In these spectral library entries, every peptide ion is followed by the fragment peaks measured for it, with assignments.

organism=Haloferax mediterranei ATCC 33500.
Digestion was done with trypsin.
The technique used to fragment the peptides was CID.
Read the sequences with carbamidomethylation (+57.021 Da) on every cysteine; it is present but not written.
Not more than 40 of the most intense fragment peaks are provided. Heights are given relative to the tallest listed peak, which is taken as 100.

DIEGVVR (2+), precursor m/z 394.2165
72.077;8
84.079;7
86.095;7 "imm L/I"
88.037;4 "a1"
89.058;3
102.054;5 "imm E"
104.978;7
133.065;10
141.098;5
156.107;6
183.109;10
201.123;100 "a2"
229.115;25 "b2"
235.097;5
268.975;6
274.182;10 "y2"
280.154;4
294.470;3
314.584;4
319.168;5
323.682;3
328.157;4
333.942;3
348.847;4
352.843;6
353.897;8
358.166;7 "b3"
364.639;6
371.226;3
373.251;3 "y3"
374.251;5
376.978;3
377.152;5
382.068;5
386.161;5
430.275;38 "y4"
431.262;10
468.251;5
541.310;3 "y5-H2O"
559.314;52 "y5"
Confidence: probable

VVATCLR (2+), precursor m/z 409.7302
55.054;6
60.043;5
72.080;29 "imm V"
86.096;6 "imm L/I"
120.076;4
129.096;4
140.068;3
143.115;4
171.148;93 "a2"
175.100;6
176.023;4
185.129;4
199.142;61 "b2"
201.107;9
246.997;5
264.985;14
265.999;8
267.989;8
269.171;4
270.176;8 "b3"
308.176;5
310.663;13 "y5++"
315.139;4
316.152;5
323.653;10
326.934;6
349.789;4
355.127;4
379.389;6
388.681;4
400.720;6 "precursor-H2O++"
441.944;5
462.166;4
492.291;4
549.283;12 "y4"
589.307;5
603.289;4 "y5-NH3"
620.313;100 "y5"
719.376;13 "y6"
720.388;14
Confidence: probable